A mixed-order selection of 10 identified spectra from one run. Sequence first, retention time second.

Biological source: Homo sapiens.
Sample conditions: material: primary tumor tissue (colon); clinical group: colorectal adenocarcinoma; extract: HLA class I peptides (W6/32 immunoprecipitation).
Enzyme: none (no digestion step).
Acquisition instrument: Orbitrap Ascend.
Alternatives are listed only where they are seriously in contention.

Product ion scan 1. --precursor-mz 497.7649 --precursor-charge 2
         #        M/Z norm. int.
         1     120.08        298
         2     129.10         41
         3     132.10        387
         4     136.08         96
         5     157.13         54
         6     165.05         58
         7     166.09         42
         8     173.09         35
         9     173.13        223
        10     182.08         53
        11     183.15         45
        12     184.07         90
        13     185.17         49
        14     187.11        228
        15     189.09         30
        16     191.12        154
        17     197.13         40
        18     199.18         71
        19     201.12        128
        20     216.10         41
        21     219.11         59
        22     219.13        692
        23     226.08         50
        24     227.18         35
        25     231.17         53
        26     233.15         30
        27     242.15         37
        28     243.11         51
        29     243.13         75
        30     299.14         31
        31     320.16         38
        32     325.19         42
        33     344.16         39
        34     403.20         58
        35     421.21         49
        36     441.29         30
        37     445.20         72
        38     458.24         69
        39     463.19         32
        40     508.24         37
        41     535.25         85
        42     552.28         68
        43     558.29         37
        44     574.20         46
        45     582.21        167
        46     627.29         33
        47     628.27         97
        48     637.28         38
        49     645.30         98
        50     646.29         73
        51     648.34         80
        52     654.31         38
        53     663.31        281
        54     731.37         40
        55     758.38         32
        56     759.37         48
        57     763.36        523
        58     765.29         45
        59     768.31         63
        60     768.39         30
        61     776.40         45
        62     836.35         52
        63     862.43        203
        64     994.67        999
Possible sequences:
* FATTNQISL | very high, 99%
What each peak is:
Imm-F 120.08
y1 132.10
a2 191.12
y2-18 201.12
b2 219.11
y2 219.13
b3 320.16
int. TNQ 344.16
b4-18 403.20
b4 421.21
int. TTNQ 445.20
b5 535.25
b6-18 645.30
b6-17 646.29
b6 663.31
b7-18 758.38
b7-17 759.37
b7 776.40
Elution time: 76.9 minutes

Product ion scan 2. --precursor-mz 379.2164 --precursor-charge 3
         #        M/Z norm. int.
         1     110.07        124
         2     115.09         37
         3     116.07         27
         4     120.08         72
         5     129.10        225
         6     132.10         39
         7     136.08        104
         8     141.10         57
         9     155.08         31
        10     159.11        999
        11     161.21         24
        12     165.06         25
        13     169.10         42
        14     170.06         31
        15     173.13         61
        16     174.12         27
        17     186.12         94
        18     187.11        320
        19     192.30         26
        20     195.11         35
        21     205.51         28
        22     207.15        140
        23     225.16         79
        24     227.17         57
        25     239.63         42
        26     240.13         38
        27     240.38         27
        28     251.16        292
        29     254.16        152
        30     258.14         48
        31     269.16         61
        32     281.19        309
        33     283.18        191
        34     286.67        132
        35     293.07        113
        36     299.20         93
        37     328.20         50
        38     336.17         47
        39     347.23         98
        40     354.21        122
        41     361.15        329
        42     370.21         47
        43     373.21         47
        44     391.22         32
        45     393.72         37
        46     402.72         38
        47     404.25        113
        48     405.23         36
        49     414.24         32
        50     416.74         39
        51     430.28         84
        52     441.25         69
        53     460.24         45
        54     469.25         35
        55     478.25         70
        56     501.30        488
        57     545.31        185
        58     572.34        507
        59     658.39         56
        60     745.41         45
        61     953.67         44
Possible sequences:
* RPHSIDGRVV | very high, 99%
What each peak is:
Imm-H 110.07
b3-18(2+) 187.11
b4(2+) 239.63
b2 254.16
y7(2+) 373.21
b3 391.22
y4 430.28
b8(2+) 460.24
b4 478.25
y5 545.31
y6 658.39
y7 745.41
Elution time: 28.0 minutes

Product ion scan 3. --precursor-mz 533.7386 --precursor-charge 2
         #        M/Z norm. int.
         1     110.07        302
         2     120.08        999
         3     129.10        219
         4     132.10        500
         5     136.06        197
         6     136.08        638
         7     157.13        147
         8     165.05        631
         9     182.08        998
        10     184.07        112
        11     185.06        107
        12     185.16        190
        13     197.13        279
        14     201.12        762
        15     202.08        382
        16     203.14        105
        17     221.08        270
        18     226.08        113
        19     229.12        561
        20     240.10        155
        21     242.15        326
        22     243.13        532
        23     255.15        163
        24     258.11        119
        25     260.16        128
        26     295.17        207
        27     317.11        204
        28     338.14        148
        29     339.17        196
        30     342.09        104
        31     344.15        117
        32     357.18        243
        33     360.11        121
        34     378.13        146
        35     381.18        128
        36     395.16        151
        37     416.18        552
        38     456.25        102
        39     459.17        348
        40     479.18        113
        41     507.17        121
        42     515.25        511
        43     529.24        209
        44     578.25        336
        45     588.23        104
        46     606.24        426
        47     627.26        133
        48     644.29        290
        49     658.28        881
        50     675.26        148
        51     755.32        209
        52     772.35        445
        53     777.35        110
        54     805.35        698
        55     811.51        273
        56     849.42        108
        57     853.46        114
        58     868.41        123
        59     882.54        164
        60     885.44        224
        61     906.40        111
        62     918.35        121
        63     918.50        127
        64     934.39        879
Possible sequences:
* VEDDFSNQL | very high, 99%
What each peak is:
Imm-F 120.08
y1 132.10
a2 201.12
b2 229.12
y2-18 242.15
y2-17 243.13
y2 260.16
int. EDD-18 342.09
b3 344.15
y3-17 357.18
int. EDD 360.11
int. DDF 378.13
b4 459.17
int. EDDF 507.17
a5 578.25
b5-18 588.23
b5 606.24
b6-18 675.26
b8-17 918.35
Elution time: 68.4 minutes

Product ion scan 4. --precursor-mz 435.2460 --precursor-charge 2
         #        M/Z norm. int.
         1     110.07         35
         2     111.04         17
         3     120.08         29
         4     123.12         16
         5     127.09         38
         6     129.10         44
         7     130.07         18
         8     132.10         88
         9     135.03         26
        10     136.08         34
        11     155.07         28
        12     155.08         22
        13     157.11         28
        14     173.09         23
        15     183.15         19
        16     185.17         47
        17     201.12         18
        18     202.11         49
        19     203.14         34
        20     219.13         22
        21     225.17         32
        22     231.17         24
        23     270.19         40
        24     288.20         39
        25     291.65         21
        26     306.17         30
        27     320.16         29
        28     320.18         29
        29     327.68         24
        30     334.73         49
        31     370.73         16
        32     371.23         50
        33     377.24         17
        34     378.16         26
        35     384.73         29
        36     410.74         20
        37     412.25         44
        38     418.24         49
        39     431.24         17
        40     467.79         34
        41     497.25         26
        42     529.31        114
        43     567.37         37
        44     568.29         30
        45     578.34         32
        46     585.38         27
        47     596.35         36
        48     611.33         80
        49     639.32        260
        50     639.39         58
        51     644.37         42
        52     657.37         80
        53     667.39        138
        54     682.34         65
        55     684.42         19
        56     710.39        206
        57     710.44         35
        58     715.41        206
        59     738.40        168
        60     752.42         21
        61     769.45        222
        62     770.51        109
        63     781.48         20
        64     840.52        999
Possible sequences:
* GPADRAAVL | very high, 99%
What each peak is:
a2 127.09
y1 132.10
b2 155.08
y2 231.17
b7(2+) 320.16
b5 497.25
b6 568.29
a7 611.33
b7 639.32
y6 644.37
y7 715.41
b8 738.40
Elution time: 41.8 minutes

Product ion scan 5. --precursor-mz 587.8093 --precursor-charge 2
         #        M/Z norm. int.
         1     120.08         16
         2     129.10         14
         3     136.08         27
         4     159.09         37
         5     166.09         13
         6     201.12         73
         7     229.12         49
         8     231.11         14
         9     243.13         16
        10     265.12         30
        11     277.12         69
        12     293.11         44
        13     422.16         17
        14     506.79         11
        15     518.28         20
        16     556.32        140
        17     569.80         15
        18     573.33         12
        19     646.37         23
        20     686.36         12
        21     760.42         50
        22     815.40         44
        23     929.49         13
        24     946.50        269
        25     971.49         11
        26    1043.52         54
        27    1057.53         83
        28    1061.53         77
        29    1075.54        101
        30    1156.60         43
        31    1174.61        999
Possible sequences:
* VEWNKKEEL | very high, 99%
What each peak is:
Imm-W 159.09
a2 201.12
b2 229.12
y2-18 243.13
y4 518.28
y5 646.37
y6 760.42
y7-17 929.49
y7 946.50
b8 1043.52
y8-18 1057.53
y8 1075.54
precursor 1174.61
Elution time: 47.5 minutes

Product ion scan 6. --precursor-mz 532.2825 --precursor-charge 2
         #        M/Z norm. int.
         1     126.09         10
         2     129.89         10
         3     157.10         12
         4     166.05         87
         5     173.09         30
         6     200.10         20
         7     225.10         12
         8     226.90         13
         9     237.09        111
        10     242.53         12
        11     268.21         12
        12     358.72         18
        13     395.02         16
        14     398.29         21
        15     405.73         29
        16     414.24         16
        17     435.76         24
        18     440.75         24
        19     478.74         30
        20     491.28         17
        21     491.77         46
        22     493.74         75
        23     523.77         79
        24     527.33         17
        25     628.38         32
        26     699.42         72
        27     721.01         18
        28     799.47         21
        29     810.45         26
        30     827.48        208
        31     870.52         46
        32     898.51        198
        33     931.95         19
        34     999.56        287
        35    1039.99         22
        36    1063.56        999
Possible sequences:
* RIKETAQAM[Oxidation] | very high, 99%
What each peak is:
y1 166.05
y2-64 173.09
y2 237.09
b3 398.29
b7-17(2+) 405.73
b7(2+) 414.24
b8-18(2+) 440.75
precursor-17(2+) 523.77
b4 527.33
b5 628.38
b6 699.42
a7 799.47
b7-17 810.45
b7 827.48
a8 870.52
b8 898.51
precursor 1063.56
Elution time: 10.5 minutes

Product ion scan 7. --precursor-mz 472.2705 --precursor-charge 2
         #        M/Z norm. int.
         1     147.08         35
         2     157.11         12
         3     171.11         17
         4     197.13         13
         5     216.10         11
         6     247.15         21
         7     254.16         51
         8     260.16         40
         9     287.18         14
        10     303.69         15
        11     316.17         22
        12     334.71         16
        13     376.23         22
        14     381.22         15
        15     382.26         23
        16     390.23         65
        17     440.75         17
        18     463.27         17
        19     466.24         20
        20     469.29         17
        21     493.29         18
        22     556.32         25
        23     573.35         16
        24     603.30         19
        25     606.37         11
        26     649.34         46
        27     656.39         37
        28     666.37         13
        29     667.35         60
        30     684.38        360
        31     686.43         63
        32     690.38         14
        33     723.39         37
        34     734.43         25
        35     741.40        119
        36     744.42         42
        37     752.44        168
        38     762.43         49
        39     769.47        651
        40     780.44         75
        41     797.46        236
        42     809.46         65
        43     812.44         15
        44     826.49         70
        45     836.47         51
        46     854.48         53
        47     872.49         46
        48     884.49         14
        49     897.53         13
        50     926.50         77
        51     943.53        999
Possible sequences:
* RPKSSQIGA | very high, 99%
What each peak is:
y2 147.08
b2 254.16
y3 260.16
b3 382.26
b7-18(2+) 390.23
precursor-18(2+) 463.27
b4 469.29
b5 556.32
a6 656.39
b6-18 666.37
b6-17 667.35
b6 684.38
y7 690.38
a7 769.47
b7-17 780.44
b7 797.46
a8 826.49
b8-18 836.47
b8 854.48
precursor 943.53
Elution time: 12.2 minutes

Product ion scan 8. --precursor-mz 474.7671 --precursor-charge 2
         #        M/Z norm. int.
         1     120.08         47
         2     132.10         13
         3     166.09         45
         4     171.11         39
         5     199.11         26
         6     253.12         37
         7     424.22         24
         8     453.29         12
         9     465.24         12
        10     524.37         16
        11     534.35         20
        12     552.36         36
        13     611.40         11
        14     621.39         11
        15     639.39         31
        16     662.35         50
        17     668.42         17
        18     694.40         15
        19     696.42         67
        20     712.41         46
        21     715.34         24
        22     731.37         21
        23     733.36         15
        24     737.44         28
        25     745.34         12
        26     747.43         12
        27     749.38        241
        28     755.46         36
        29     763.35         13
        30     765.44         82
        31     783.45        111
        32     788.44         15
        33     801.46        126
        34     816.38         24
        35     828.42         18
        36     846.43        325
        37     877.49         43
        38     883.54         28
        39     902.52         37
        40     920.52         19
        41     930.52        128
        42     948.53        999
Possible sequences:
* APRKVSGSF | very high, 99%
What each peak is:
Imm-F 120.08
y1 166.09
y2 253.12
b4 453.29
a5 524.37
b5-18 534.35
b5 552.36
a6 611.40
b6-18 621.39
b6 639.39
a7 668.42
b7 696.42
a8 755.46
b8-18 765.44
b8 783.45
y8 877.49
precursor 948.53
Elution time: 23.5 minutes

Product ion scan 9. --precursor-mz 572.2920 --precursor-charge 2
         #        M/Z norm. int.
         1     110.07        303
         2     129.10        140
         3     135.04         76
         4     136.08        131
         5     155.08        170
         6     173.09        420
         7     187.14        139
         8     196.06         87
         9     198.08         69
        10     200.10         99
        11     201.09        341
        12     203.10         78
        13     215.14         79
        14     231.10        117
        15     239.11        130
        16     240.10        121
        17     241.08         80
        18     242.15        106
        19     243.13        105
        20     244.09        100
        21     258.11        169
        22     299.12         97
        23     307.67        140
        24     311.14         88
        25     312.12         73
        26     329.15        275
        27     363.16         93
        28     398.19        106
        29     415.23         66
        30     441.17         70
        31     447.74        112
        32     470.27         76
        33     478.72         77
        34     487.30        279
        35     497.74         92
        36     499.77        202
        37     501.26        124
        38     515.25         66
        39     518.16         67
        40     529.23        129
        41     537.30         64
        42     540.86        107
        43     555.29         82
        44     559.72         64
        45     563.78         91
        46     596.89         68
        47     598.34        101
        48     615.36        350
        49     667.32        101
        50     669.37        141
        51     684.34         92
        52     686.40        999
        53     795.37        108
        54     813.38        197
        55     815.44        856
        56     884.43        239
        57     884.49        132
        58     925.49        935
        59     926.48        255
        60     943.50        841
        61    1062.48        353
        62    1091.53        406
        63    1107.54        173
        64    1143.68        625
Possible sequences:
* AEQEAQRAQL | very high, 99%
What each peak is:
a2 173.09
int. AQ 200.10
b2 201.09
int. EQ-18 240.10
y2-18 242.15
y2-17 243.13
int. EQ 258.11
b3-18 311.14
b3-17 312.12
b3 329.15
b7-18(2+) 398.19
b4-17 441.17
y4-17 470.27
y4 487.30
b9-18(2+) 497.74
b5 529.23
precursor-17(2+) 563.78
y5-17 598.34
y5 615.36
y6-17 669.37
y6 686.40
b7-18 795.37
b7 813.38
y7 815.44
b8 884.43
y8-18 925.49
y8-17 926.48
y8 943.50
Elution time: 28.4 minutes

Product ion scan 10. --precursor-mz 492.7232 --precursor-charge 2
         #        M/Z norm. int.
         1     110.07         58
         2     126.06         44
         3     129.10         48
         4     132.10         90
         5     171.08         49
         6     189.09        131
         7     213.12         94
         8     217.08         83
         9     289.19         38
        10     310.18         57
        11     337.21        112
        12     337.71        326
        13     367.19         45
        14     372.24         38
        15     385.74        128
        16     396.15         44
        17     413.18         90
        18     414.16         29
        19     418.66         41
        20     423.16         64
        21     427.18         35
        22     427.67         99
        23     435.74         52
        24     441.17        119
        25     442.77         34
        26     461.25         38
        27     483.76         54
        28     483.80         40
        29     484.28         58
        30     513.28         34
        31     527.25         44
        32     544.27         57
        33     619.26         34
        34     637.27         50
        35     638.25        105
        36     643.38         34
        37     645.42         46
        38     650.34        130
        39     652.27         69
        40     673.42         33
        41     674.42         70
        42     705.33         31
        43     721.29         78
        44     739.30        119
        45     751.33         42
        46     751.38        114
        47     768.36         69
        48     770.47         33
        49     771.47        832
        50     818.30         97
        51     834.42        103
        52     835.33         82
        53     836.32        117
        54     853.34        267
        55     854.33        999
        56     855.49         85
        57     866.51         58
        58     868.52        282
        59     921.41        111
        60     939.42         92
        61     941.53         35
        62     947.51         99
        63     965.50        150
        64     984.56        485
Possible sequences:
* SESHPNSNL | very high, 99%
What each peak is:
Imm-H 110.07
y1 132.10
a2 189.09
b2 217.08
a4 413.18
b8-17(2+) 418.66
b4-18 423.16
b8(2+) 427.18
b4 441.17
y5-17 527.25
y5 544.27
b6 652.27
b7-18 721.29
b7 739.30
y7-17 751.33
y7 768.36
b8-18 835.33
b8-17 836.32
b8 853.34
Elution time: 18.5 minutes